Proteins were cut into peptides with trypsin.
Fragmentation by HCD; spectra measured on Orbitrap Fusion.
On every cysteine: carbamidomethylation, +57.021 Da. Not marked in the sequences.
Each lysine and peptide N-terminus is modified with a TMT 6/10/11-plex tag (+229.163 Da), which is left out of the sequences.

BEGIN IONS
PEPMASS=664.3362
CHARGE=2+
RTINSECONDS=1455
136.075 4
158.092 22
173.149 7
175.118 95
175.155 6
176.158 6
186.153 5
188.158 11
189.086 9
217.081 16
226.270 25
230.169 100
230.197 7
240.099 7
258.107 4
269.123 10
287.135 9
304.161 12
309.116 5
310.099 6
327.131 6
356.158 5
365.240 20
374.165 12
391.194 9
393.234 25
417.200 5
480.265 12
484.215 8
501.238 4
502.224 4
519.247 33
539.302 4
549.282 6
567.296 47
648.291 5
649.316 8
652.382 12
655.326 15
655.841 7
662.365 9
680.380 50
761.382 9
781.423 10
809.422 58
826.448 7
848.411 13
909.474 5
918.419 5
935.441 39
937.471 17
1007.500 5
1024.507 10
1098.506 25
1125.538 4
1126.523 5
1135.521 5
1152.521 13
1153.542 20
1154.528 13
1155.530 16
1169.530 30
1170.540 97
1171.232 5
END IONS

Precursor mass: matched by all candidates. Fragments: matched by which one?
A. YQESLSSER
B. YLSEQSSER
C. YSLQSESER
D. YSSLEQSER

D, sequence YSSLEQSER. Matches (b and y ions) = 8 for A, 8 for B, 10 for C and 16 for D.

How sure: 99%
Fragment annotation: 136.075 [imm(Y)], 158.092 [y1-NH3], 175.118 [y1], 189.086 [SE-CO internal], 217.081 [SE internal], 230.169 [whole tag], 240.099 [EQ-H2O internal], 258.107 [EQ internal], 287.135 [y2-NH3], 304.161 [y2], 365.240 [a1], 374.165 [y3-NH3], 391.194 [y3], 393.234 [b1], 417.200 [SSLE internal], 480.265 [b2], 501.238 [y4-H2O], 502.224 [y4-NH3], 519.247 [y4], 539.302 [a3], 549.282 [b3-H2O], 567.296 [b3], 648.291 [y5], 652.382 [a4], 655.326 [parent-H2O²⁺], 662.365 [b4-H2O], 680.380 [b4], 761.382 [y6], 781.423 [a5], 809.422 [b5], 848.411 [y7], 918.419 [y8-NH3], 935.441 [y8], 937.471 [b6], 1007.500 [b7-NH3], 1024.507 [b7], 1153.542 [b8]